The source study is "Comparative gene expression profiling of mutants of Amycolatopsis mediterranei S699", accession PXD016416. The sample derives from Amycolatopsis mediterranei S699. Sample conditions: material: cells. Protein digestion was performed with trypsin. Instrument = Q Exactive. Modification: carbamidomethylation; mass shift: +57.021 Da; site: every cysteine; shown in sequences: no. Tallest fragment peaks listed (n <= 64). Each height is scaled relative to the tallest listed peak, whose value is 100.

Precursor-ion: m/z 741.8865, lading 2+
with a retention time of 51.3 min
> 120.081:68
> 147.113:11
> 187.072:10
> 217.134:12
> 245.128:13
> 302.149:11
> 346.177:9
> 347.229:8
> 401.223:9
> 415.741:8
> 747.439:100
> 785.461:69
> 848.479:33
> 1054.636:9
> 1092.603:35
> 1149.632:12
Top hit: ADFGPFTPGFVTVK, firm, 99%
Modified residues: none; Theoretical neutral mass: 1481.7555 Da; Error: +2.0 ppm; Cleavages seen: 7 of 13; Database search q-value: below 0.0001; Protein's organism: Amycolatopsis mediterranei; Measured neutral mass: 1481.758 Da; Order taken from the database: A1-D2, P5-F6, P8-V11, T12-V13
Labelled peaks: 147.11: y1 +K, 347.23: y3 +TV, 747.44: y7, 848.48: y8 +T, 1092.60: y10 +PF, 1149.63: y11 +G, 187.07: b2 +AD, 415.74: y8-H2O^2+, 217.13: PF-CO internal, 245.13: PF internal, 302.15: FGP internal, 346.18: PFT internal, 120.08: F immonium